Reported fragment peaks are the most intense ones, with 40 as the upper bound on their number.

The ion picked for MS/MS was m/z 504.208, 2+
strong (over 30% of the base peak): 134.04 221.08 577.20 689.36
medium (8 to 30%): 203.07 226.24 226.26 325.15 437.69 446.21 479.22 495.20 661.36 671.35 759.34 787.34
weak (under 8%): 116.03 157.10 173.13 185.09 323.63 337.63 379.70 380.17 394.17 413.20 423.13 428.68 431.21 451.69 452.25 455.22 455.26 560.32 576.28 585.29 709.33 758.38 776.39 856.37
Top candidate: SPAS(ph)PGPLSD
Certainty: 0.80
Lower-ranked matches: S(ph)PASPGPLSD - 0.15
Localization is not certain.
Interpreted peaks for the first candidate:
134.04 → y1
221.08 → y2
431.21 → y4
585.29 → y6
185.09 → b2
423.13 → b4
577.20 → b6
787.34 → b8
116.03 → y1-H2O
203.07 → y2-H2O
413.20 → y4-H2O
325.15 → b4-H3PO4
479.22 → b6-H3PO4
576.28 → b7-H3PO4
689.36 → b8-H3PO4
776.39 → b9-H3PO4
856.37 → b9-H2O
157.10 → a2
455.22 → precursor-H3PO4^2
495.20 → precursor-H2O^2
452.25 → int(PGPLS)

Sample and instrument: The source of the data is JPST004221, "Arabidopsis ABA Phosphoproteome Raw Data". Sample: Arabidopsis thaliana. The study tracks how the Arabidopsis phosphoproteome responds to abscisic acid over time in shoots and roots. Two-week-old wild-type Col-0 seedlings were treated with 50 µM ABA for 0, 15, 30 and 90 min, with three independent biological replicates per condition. Recorded for this sample: strain: Col-0; genotype: wild type; material: root; treatment: abscisic acid (ABA); dose: 50 µM; time: 0 min; extract: phosphopeptide enrichment (HAMMOC). Cleaved with trypsin. Instrument: Q Exactive (fragmentation by HCD).